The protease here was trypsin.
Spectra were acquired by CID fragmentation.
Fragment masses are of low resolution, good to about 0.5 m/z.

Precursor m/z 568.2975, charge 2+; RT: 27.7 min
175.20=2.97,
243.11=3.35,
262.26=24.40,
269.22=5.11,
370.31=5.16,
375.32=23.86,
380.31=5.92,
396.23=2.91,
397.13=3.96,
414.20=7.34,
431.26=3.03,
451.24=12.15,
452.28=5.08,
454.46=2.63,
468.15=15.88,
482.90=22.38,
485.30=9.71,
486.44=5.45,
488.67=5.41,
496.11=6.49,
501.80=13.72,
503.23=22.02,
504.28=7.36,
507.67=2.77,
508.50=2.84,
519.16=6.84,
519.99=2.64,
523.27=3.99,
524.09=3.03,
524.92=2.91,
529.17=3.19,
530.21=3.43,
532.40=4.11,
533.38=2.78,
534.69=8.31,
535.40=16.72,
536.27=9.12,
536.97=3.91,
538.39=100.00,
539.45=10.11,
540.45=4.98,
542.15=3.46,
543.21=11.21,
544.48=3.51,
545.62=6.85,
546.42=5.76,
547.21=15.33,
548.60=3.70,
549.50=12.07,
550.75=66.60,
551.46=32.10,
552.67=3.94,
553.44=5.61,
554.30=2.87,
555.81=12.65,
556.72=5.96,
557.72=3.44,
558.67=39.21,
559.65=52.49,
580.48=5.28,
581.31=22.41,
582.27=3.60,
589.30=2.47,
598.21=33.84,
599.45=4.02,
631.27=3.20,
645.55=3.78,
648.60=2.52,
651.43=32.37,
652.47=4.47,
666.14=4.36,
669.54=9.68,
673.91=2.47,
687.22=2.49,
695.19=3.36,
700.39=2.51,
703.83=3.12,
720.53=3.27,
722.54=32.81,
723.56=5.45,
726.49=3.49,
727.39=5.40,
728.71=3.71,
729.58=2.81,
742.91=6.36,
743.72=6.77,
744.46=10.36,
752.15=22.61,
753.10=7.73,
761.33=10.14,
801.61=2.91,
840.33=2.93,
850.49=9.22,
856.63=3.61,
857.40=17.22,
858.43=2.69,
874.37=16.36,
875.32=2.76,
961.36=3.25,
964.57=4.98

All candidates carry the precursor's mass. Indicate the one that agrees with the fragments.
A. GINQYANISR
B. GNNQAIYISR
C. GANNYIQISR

B, that is, GNNQAIYISR.

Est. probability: 99%
Assigned peaks: 175.20 (y1 +R); 262.26 (y2 +S); 375.32 (y3 +I); 538.39 (y4 +Y); 651.43 (y5 +I); 722.54 (y6 +A); 850.49 (y7 +Q); 964.57 (y8 +N); 482.90 (y8^2+); 414.20 (b4); 485.30 (b5 +A); 761.33 (b7 +IY); 874.37 (b8 +I); 269.22 (b3-NH3); 396.23 (b4-H2O); 397.13 (b4-NH3); 581.31 (b6-NH3); 744.46 (b7-NH3); 857.40 (b8-NH3); 559.65 (p-H2O^2+); 539.45 (y4 M+1); 582.27 (b6-NH3 M+1); 652.47 (y5 M+1); 723.56 (y6 M+1); 858.43 (b8-NH3 M+1); 875.32 (b8 M+1)